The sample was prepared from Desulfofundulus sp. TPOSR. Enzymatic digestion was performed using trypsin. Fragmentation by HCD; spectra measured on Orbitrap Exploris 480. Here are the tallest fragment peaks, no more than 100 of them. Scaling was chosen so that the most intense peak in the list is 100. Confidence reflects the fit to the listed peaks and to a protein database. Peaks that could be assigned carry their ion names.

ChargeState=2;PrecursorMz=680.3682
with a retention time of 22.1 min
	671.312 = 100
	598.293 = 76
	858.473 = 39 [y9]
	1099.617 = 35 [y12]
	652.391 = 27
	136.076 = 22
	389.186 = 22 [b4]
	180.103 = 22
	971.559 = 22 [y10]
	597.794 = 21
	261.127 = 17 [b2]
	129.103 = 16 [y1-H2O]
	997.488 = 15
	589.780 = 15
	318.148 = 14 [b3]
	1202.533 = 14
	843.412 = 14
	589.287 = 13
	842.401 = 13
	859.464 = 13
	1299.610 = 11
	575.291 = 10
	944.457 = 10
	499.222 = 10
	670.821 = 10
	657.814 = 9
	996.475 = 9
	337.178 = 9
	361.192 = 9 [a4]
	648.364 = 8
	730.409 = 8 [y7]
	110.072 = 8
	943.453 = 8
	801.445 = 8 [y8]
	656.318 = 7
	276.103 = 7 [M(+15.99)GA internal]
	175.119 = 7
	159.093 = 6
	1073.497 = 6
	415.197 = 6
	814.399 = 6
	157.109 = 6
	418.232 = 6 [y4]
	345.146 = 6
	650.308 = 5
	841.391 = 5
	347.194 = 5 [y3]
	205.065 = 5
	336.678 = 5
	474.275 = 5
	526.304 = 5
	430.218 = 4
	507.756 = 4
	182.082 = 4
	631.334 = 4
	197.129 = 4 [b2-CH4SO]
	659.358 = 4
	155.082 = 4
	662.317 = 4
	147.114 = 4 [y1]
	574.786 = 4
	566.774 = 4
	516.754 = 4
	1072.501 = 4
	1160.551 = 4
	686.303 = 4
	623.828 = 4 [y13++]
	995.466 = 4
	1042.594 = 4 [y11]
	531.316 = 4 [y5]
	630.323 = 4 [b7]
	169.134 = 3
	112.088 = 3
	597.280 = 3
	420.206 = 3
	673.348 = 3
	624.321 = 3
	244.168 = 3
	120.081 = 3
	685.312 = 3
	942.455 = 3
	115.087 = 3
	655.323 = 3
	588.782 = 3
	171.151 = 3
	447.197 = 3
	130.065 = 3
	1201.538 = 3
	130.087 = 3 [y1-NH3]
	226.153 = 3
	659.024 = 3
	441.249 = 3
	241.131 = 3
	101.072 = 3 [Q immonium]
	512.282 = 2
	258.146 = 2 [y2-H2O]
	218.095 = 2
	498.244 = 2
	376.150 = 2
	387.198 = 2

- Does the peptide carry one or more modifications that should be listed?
  Yes: oxidation on M2.

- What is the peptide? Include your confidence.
  #1 IM(+15.99)GAIGAAQLAAEK (prob. 90%)

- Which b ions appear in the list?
  b2, b3, b4 and b7.

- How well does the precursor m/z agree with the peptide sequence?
  The computed m/z is 680.3687; the error is therefore -0.7 ppm.

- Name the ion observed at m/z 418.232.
  Peak at m/z 418.232, assigned y4: the last 4 residues (AAEK), charge 1+.

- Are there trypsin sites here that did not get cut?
  No.